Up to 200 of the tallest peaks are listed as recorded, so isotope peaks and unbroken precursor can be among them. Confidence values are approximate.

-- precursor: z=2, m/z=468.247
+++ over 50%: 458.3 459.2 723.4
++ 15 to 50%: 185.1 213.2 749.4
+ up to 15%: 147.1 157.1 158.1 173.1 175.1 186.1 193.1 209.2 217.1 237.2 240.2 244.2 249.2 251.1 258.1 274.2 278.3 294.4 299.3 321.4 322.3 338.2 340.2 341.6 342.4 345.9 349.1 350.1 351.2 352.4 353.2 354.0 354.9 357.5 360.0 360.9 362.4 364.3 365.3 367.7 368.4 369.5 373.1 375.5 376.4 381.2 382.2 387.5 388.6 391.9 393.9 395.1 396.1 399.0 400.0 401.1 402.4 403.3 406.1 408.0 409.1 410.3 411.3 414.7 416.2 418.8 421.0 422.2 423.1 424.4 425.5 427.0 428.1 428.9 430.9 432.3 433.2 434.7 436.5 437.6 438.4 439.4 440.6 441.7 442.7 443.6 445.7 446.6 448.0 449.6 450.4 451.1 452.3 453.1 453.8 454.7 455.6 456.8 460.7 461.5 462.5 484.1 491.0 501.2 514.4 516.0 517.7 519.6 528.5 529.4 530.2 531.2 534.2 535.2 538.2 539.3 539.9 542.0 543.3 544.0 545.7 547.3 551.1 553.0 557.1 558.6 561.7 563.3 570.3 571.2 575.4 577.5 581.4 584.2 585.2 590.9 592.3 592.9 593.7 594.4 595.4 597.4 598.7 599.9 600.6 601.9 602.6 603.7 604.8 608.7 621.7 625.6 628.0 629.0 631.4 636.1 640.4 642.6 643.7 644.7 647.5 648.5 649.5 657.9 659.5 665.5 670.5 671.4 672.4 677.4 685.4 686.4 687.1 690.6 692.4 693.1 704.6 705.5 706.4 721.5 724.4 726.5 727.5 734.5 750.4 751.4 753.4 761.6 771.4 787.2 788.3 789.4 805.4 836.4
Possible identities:
* VIEQTSMK | 0.95
PTMs: none
Backbone bonds with an ion: 5 of 7
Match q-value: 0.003
What each peak is: 723.4 y(6), 459.2 p-H2O++, 185.1 a(2), 213.2 b(2), 594.4 y(5), 724.4 y(6) iso1, 836.4 y(7), 571.2 b(5), 789.4 b(7), 365.3 y(3), 342.4 b(3), 595.4 y(5) iso1

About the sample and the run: Species listed for the study: Bathymodiolus thermophilus and Bathymodiolus azoricus. Recorded for this sample: material: gill tissue. The peptides come from proteins digested with trypsin. MS2 resolution: low (0.5 m/z tolerance).